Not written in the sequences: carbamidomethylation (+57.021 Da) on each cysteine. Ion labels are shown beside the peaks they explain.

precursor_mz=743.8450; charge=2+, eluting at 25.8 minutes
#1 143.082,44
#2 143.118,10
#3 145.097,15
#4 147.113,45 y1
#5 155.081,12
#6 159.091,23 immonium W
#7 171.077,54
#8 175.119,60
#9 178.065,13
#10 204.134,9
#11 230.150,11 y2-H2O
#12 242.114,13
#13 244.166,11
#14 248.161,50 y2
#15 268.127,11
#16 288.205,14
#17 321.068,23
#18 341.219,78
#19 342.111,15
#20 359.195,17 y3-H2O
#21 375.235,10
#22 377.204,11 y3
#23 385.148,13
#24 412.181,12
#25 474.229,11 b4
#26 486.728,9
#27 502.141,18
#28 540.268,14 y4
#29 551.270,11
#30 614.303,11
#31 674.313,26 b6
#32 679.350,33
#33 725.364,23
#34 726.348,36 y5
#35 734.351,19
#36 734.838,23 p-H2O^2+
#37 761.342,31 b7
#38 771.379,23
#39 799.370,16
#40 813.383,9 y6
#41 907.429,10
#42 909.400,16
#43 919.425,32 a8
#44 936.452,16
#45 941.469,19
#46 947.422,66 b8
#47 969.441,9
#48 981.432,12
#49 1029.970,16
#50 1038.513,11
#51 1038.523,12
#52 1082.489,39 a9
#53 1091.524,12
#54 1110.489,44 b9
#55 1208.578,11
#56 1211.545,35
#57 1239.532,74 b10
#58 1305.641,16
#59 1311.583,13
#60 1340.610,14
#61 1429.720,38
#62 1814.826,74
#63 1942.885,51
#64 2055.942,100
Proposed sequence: SRTEAESWYQ[Deamidated]TK
Certainty: very high, 99%
Formula: C64H95N17O24 | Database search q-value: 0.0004 | Source protein: Keratin, type II cytoskeletal 5 (KRT5, P13647) | Organism: Homo sapiens | Stretches of unproven order: S1-E4, A5-E6

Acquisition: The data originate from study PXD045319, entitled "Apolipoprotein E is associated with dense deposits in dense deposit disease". The sample derives from Homo sapiens. Sample conditions: material: laser-microdissected glomeruli (FFPE kidney biopsy); clinical group: dense deposit disease. Cleaved with trypsin.